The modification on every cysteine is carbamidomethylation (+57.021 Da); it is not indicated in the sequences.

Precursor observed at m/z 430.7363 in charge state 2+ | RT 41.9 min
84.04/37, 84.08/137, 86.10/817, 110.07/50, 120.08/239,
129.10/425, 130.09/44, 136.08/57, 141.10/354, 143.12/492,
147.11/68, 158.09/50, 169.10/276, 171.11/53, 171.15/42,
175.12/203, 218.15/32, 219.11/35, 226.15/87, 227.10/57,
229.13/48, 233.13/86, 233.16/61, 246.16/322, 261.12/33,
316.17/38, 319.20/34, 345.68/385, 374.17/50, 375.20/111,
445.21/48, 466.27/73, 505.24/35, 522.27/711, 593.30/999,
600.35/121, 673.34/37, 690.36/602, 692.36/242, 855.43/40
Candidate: GLPAFEAR
Probability: 0.99
Formula: C39H61N11O11; Explained intensity: 77%; Source protein: Uncharacterized protein (TGME49_222350, S8GJP0); Protein positions: 131-138; Taxon: Toxoplasma gondii; Residues the ladder does not order: G1-L2
Annotated peaks: 84.04: immonium E-H2O, 86.10: immonium L/I, 120.08: immonium F, 141.10: internal PA-CO, 143.12: a2+, 158.09: y1-NH3+, 169.10: internal PA, 171.11: b2+, 175.12: y1+, 219.11: internal AF, 229.13: y2-NH3+, 246.16: y2+, 316.17: internal PAF, 345.68: y6++, 375.20: y3+, 445.21: internal PAFE, 505.24: y4-NH3+, 522.27: y4+, 593.30: y5+, 673.34: y6-NH3+, 690.36: y6+

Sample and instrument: The sample was taken from Toxoplasma gondii ME49. The sample: strain: ME49; extract: in-gel tryptic digest. The proteins underwent trypsin digestion. The instrument used was Orbitrap Eclipse.